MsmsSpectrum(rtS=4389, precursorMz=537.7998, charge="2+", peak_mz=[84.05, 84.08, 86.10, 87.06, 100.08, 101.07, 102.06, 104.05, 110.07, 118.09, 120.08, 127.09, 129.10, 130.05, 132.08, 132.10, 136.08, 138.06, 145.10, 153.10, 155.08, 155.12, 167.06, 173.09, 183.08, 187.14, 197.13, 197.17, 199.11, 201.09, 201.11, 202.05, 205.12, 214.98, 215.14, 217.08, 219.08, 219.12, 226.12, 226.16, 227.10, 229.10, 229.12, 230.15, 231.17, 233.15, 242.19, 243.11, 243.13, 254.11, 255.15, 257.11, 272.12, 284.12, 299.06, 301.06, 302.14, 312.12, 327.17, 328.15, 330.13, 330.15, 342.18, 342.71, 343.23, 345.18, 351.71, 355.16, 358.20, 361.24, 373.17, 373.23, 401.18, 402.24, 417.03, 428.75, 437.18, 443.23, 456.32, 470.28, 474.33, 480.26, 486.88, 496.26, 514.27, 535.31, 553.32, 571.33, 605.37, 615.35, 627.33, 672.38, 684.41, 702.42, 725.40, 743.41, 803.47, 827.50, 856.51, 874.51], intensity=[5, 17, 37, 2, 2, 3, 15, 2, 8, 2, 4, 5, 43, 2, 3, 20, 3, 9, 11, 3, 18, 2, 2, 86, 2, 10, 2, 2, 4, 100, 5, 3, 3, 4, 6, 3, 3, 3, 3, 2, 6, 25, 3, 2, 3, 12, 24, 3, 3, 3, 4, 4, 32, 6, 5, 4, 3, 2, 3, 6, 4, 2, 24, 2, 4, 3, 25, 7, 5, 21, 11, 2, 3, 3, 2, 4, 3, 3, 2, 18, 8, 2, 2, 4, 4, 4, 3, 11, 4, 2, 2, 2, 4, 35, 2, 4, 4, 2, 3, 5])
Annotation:
84.05: E-H2O immonium
84.08: K-NH3 immonium
86.10: L/I immonium
102.06: E immonium
104.05: M immonium
132.10: y1
173.09: a2
183.08: b2-H2O
199.11: internal TP
201.09: b2
201.11: internal PM-CO
215.14: y2-H2O
229.10: internal PM
230.15: internal KT
233.15: y2
242.19: internal LK
254.11: b3-H2O
272.12: b3
284.12: internal EAT-H2O
302.14: internal EAT
330.15: internal TPM
342.18: internal PML
342.71: y6-H2O++
343.23: y3-H2O
345.18: a4
351.71: y6++
355.16: b4-H2O
361.24: y3
373.17: b4
373.23: internal MLK
401.18: internal ATPM
402.24: y7++
428.75: y8-H2O++
443.23: internal TPML
456.32: y4-H2O
470.28: internal PMLK
474.33: y4
571.33: internal PMLKT
605.37: y5
684.41: y6-H2O
702.42: y6
803.47: y7
874.51: y8
Candidate peptides:
- AEATPMLKTL (99%)
Modified residues: none | Molecular formula: C47H83N11O15S | Theoretical neutral mass: 1073.5791 Da | Error: +5.5 ppm | Bond coverage: 8 of 9 | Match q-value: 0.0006 | Neutral mass: 1073.585 Da | Order not shown by the fragments: A1-E2

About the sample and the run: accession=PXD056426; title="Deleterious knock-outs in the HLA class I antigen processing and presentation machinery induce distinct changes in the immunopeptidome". The sample was taken from Homo sapiens. The sample: strain: HAP1; material: cultured cells; extract: HLA class I immunopeptides (W6/32 immunoprecipitation). The peptides were measured without protease digestion. Note that the data were acquired on Q Exactive HF with HCD fragmentation.